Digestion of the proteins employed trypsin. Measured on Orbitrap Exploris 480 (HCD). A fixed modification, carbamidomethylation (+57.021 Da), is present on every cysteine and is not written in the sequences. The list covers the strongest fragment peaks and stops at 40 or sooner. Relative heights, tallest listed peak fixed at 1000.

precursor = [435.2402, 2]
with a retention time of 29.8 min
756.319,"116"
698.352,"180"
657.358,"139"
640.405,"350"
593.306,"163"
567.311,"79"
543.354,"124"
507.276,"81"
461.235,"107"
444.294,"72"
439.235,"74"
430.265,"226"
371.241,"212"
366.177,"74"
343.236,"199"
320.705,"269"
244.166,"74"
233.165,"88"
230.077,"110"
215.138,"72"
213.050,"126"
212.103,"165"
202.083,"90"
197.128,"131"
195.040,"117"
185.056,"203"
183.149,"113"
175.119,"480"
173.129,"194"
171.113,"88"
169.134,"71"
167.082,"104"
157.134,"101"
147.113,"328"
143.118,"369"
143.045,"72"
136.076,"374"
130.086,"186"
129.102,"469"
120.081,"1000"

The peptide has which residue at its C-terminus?
Lysine, i.e. K.

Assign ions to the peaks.
147.113 → y(1)
343.236 → y(3)
430.265 → y(4)
543.354 → y(5)
640.405 → y(6)
320.705 → y(6)^2
230.077 → b(2)
129.102 → y(1)-H2O
130.086 → y(1)-NH3
213.050 → b(2)-NH3
202.083 → a(2)

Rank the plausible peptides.
1. DNPLSPVK: 99%

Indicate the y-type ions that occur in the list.
y1, y3, y4, y5 and y6.

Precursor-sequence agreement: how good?
Compared with the calculated m/z (435.2400), the error amounts to +0.5 ppm.